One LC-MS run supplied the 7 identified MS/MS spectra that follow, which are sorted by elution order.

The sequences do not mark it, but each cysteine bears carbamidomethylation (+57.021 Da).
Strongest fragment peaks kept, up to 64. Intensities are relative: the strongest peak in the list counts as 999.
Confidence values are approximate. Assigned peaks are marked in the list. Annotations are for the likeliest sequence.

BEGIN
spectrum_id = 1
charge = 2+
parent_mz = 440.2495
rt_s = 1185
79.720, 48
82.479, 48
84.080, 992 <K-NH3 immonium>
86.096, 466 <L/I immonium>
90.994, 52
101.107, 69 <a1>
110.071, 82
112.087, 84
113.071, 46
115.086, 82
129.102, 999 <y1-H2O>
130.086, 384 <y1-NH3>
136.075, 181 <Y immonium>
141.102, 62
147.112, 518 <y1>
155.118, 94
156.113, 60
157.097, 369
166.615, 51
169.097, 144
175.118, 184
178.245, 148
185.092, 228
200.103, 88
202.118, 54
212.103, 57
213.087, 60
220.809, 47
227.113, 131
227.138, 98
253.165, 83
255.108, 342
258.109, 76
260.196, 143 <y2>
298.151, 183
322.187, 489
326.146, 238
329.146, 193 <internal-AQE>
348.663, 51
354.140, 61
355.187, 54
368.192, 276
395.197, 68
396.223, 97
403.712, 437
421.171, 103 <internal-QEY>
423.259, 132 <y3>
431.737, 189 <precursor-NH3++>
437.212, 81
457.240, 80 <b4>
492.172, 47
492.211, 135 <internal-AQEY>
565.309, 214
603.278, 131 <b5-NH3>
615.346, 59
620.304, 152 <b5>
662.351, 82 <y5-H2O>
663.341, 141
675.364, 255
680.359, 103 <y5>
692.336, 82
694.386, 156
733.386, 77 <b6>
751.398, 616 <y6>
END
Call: KAQEYLK [firm]
Modifications: none; Elemental formula: C40H66N10O12; Stretches of unproven order: Q3-E4

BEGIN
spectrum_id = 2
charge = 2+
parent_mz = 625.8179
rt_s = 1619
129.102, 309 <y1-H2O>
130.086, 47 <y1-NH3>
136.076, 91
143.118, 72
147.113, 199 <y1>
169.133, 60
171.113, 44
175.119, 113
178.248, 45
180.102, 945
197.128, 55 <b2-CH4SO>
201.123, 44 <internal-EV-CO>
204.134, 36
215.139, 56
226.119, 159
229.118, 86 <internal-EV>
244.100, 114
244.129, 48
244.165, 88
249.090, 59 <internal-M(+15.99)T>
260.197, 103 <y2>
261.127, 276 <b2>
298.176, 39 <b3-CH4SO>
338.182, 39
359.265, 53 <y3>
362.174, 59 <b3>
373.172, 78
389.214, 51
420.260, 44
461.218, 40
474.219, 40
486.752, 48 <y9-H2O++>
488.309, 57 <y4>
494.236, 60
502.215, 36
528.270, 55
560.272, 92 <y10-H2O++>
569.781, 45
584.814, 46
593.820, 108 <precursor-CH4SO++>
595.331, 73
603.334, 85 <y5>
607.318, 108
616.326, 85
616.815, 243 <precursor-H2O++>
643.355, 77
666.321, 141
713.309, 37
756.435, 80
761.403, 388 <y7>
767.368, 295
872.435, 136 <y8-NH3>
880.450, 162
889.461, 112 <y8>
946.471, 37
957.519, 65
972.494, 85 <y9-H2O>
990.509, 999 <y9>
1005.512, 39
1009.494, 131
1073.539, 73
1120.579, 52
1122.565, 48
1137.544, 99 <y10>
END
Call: IM(+15.99)TQGTDEVIK [firm]
Modifications: oxidation on M2; Elemental formula: C52H91N13O20S; Stretches of unproven order: G5-T6
Likely also present: GSVEITYNGQGK [z=2] - y2 204.134, b3 244.129, b4 373.172, y4 389.214, y6 666.321, y7 767.368, y8 880.450, y9 1009.494

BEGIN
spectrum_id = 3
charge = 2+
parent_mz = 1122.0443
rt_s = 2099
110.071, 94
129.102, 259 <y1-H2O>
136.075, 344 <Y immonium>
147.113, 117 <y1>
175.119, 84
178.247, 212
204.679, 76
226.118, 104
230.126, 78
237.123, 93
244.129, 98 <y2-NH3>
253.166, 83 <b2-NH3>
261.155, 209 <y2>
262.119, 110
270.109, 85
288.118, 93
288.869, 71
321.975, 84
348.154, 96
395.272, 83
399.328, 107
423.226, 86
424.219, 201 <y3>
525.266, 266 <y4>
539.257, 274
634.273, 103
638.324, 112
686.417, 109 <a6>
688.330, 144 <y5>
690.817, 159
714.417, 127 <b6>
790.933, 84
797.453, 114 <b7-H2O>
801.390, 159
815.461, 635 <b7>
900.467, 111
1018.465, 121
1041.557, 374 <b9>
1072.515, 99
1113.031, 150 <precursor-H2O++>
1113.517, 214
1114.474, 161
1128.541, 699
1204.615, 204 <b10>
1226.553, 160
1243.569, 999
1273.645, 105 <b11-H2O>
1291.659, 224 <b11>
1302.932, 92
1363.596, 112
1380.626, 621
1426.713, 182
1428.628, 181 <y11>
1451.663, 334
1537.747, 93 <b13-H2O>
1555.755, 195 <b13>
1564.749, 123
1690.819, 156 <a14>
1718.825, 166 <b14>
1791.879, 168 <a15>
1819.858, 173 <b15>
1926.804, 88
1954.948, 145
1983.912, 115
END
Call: IRETTLTPEYSYTYTYNK [firm]
Modifications: none; Elemental formula: C102H151N23O34; Organism: Prevotella intermedia; Stretches of unproven order: I1-L6, P8-E9, Y12-T13

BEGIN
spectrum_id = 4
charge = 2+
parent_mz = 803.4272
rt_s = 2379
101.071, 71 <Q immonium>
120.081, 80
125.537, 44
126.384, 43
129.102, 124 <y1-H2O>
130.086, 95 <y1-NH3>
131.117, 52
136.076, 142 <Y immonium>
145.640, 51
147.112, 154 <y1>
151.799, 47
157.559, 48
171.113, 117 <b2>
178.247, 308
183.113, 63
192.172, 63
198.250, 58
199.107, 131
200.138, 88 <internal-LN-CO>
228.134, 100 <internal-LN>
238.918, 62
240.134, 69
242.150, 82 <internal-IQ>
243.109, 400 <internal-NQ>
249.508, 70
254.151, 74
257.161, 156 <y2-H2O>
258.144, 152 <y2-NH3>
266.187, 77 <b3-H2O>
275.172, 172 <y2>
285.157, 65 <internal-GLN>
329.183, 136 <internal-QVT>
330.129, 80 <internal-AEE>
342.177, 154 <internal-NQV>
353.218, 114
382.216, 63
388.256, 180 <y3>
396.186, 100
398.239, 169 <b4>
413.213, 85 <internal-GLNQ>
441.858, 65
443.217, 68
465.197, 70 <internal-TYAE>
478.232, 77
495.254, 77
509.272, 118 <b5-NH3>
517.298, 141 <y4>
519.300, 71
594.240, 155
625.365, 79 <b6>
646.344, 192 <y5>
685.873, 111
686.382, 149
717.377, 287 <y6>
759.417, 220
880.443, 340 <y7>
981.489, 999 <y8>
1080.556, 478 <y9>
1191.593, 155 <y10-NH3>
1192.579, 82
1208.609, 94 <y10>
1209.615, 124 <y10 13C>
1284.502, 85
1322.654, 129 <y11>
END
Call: LGLNQVTYAEEIQK [firm]
Modifications: none; Elemental formula: C71H116N18O24; Stretches of unproven order: L1-G2

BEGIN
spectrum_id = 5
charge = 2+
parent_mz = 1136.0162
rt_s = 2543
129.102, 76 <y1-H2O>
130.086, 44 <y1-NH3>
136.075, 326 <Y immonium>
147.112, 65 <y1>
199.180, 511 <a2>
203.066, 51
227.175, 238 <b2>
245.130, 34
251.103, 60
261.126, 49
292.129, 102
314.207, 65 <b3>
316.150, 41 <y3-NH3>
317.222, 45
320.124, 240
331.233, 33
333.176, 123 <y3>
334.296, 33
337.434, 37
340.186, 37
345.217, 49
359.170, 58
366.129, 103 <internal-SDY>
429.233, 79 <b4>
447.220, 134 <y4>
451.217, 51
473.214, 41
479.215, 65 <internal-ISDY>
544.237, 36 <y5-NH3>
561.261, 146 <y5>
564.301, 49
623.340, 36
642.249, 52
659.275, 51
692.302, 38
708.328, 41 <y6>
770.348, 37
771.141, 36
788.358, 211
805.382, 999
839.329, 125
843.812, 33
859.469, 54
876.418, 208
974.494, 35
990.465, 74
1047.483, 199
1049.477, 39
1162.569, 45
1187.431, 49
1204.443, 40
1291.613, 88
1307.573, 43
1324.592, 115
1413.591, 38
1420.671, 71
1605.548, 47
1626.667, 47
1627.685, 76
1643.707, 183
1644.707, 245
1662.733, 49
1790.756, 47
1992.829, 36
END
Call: LISDYHEVGGYGNASFNNGEK [good]
Modifications: none; Elemental formula: C99H143N27O35; Stretches of unproven order: Y5-S15, G19-E20

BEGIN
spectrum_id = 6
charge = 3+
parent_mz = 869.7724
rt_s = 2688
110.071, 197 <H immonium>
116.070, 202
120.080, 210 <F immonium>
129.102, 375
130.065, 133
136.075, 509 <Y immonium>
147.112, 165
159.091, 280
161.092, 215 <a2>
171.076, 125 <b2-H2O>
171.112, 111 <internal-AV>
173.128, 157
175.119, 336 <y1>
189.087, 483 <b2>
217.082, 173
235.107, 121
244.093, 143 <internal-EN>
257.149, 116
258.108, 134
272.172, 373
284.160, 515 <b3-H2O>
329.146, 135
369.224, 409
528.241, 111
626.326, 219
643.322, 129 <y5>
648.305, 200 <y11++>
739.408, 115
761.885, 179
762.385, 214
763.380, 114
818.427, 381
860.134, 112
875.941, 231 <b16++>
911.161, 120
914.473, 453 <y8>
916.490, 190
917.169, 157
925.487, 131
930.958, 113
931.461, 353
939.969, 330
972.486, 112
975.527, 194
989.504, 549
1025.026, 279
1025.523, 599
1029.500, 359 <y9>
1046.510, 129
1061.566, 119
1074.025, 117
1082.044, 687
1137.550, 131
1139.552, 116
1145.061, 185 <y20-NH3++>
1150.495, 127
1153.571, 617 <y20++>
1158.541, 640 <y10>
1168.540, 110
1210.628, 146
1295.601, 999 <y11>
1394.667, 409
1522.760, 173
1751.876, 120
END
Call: TSIENAVQDIKIHEDGTITFGYR [good]
Modifications: none; Elemental formula: C114H179N31O39; Organism: Prevotella intermedia; Stretches of unproven order: T1-S2, E4-I12, T17-I18, T19-Y22

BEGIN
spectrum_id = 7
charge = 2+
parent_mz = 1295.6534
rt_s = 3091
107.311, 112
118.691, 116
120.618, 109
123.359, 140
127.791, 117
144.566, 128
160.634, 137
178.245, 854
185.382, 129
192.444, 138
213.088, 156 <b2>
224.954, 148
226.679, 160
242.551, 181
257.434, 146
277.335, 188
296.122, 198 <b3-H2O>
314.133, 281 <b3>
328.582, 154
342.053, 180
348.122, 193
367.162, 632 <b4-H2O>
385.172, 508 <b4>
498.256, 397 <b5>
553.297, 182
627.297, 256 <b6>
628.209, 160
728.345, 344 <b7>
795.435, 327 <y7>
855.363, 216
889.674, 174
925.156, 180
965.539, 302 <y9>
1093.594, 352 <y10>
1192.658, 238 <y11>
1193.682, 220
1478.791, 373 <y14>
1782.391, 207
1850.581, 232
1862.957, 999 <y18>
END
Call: DPTAIETPTADNTAVQGIYTLSGVR [good]
Modifications: none; Elemental formula: C111H180N30O41; Stretches of unproven order: D1-P2, P8-D11, N12-A14, G17-I18, Y19-R25

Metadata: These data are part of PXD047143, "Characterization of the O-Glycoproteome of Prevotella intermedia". The sample originates from Prevotella intermedia ATCC 25611 = DSM 20706. Sample details: strain: ATCC 25611. Digestion: trypsin. Instrument of acquisition: Orbitrap Fusion Lumos.